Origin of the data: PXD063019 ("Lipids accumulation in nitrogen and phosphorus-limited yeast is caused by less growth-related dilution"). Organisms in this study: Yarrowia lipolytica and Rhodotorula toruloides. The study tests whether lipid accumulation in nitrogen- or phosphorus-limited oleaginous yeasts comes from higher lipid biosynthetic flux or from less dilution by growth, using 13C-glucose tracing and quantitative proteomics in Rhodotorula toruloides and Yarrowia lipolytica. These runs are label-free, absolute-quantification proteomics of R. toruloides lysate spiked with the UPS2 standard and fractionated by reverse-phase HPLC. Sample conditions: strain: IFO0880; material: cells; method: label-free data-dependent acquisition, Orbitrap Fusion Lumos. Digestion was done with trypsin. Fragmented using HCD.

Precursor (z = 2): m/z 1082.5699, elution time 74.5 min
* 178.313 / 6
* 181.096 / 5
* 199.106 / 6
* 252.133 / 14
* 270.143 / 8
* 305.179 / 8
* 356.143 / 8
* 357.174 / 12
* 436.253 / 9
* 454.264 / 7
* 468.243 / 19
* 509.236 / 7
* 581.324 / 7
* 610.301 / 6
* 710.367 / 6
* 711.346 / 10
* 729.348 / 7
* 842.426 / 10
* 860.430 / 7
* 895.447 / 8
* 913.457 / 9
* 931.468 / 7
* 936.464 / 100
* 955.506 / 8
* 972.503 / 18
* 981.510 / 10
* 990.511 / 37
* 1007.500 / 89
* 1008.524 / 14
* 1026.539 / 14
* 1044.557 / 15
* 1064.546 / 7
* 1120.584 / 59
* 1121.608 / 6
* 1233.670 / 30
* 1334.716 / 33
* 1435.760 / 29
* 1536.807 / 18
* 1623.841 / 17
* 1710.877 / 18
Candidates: {"ALPTASSTTTLLAPEEIYSAK": "99%"}
Precursor error: -2.7 ppm
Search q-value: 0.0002
Measured neutral mass: 2163.125 Da
Peptide ends: one end was not made by the enzyme
Stretches of unproven order: A1-L2, P3-A5, P14-E15, S19-K21
Assigned peaks: 305.179 y3; 468.243 y4; 581.324 y5; 710.367 y6; 936.464 y8; 1007.500 y9; 1120.584 y10; 1233.670 y11; 1334.716 y12; 1435.760 y13; 1536.807 y14; 1623.841 y15; 1710.877 y16; 990.511 y19²⁺; 454.264 b5; 931.468 b10; 1044.557 b11; 981.510 y19-H2O²⁺; 436.253 b5-H2O; 913.457 b10-H2O; 1026.539 b11-H2O; 181.096 internal-PT-H2O; 199.106 internal-PT; 252.133 internal-PTA-H2O; 270.143 internal-PTA; 356.143 internal-PEE; 357.174 internal-PTAS